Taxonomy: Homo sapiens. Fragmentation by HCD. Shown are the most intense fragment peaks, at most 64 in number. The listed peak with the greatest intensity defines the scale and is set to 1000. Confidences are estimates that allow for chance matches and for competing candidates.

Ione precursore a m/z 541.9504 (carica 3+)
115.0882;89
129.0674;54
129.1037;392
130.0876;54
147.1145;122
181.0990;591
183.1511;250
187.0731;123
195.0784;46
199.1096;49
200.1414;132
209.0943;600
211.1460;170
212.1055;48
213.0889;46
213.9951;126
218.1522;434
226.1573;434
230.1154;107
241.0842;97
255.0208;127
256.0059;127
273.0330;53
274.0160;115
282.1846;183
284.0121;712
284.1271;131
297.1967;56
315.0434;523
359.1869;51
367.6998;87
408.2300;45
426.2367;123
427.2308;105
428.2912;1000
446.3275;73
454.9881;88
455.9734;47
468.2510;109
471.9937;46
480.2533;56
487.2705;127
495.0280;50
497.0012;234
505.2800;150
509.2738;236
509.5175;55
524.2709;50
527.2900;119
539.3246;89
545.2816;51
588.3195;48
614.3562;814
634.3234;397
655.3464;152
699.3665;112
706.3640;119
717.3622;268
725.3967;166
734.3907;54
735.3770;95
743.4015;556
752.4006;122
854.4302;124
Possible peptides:
#1 EPPKAETQEGEPIAK (confidence 0.90)
Modifications: none
Error: +8.7 ppm
Matched intensity: 60%
Source protein: Peptidyl-prolyl cis-trans isomerase E (PPIE, Q9UNP9)
Position in protein: 120-134
Protein's organism: Homo sapiens
Neutral mass: 1622.829 Da
Peaks accounted for: y1-H2O = 129.1037, y1-NH3 = 130.0876, y1 = 147.1145, int(PI-CO) = 183.1511, int(EG) = 187.0731, a2 = 199.1096, y2-H2O = 200.1414, b2-H2O = 209.0943, int(PI) = 211.1460, int(TQ-H2O) = 212.1055, y2 = 218.1522, int(PK) = 226.1573, int(TQ) = 230.1154, int(PIA) = 282.1846, int(GEP) = 284.1271, int(PKA) = 297.1967, int(PKAE) = 426.2367, y8-H2O^2 = 427.2308, y4 = 428.2912, b5-H2O = 505.2800, int(PKAET) = 527.2900, y5-H2O = 539.3246, y6 = 614.3562, b6-H2O = 634.3234, int(PKAETQ) = 655.3464, y7-H2O = 725.3967, b7-H2O = 735.3770, y7 = 743.4015, y8-NH3 = 854.4302